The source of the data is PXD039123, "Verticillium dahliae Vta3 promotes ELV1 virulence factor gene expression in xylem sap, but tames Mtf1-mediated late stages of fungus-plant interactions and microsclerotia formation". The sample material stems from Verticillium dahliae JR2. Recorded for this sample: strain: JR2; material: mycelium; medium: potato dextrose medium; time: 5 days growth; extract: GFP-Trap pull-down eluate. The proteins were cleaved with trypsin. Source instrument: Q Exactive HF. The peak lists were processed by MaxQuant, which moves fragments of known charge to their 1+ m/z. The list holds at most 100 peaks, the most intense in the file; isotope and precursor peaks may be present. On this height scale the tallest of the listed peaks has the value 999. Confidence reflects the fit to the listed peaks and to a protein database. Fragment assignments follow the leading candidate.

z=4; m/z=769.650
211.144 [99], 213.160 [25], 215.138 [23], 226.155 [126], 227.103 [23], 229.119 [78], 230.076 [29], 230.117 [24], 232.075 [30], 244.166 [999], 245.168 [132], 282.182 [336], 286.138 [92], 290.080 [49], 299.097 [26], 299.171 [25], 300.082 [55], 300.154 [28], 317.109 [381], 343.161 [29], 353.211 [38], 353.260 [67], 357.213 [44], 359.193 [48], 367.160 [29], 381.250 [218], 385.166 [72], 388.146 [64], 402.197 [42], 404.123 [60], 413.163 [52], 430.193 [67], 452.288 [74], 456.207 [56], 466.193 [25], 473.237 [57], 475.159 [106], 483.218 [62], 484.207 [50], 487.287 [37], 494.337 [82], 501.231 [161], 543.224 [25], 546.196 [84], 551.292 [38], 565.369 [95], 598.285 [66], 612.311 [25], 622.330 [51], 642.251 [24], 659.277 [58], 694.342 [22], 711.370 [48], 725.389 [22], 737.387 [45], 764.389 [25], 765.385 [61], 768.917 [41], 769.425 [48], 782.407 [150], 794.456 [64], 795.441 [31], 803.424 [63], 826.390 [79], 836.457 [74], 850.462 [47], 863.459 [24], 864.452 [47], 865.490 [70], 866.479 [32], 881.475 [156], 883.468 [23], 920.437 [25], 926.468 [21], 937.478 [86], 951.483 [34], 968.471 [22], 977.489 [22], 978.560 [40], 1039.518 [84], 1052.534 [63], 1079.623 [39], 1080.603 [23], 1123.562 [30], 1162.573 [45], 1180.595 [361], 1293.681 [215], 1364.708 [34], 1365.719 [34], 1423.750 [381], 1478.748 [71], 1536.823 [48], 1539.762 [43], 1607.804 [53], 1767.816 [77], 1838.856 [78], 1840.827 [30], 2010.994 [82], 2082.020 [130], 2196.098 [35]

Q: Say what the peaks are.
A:
244.166: y_2 +PK
359.193: y_3 +D
487.287: y_4 +K
794.456: y_7 +GHI
865.490: y_8 +A
1079.623: y_10 +TL
1423.750: y_14
1536.823: y_15 +I
2010.994: y_19
2082.020: y_20 +A
317.109: b_3 +SND
430.193: b_4 +L
501.231: b_5 +A
598.285: b_6 +P
711.370: b_7 +I
782.407: b_8 +A
881.475: b_9 +V
1539.762: b_15
226.155: y_2-H2O
795.441: y_16-H2O++
299.097: b_3-H2O
300.082: b_3-NH3
413.163: b_4-NH3
483.218: b_5-H2O
484.207: b_5-NH3
694.342: b_7-NH3
764.389: b_8-H2O
863.459: b_9-H2O
864.452: b_9-NH3
402.197: a_4
473.237: a_5
211.144: int(PI)
213.160: int(VI)
215.138: int(TL)
229.119: int(DL)
230.076: int(ND)
232.075: int(AC[Carbamidomethyl])
282.182: int(LAP)
290.080: int(C[Carbamidomethyl]E)
299.171: int(NAI)
300.154: int(DLA)
343.161: int(NDL)
357.213: int(IKD)
381.250: int(PIAV)
404.123: int(C[Carbamidomethyl]EN)
475.159: int(AC[Carbamidomethyl]EN)
494.337: int(PIAVI)
565.369: int(PIAVIA)
245.168: y_2 isotope

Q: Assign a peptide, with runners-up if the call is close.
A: SNDLAPIAVIAC[Carbamidomethyl]ENAIGATDTLAGHIKDPK
Conf.: 99%

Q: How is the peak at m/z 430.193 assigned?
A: m/z 430.193 is b_4: the first 4 residues (SNDL), charge 1+.

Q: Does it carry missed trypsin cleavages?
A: Total missed: 1 (after K27).

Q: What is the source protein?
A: Mannitol-1-phosphate 5-dehydrogenase (BJF96_g3591, A0AA44WKR9), residues 116 to 145; it is shared, with other genes numbering 1.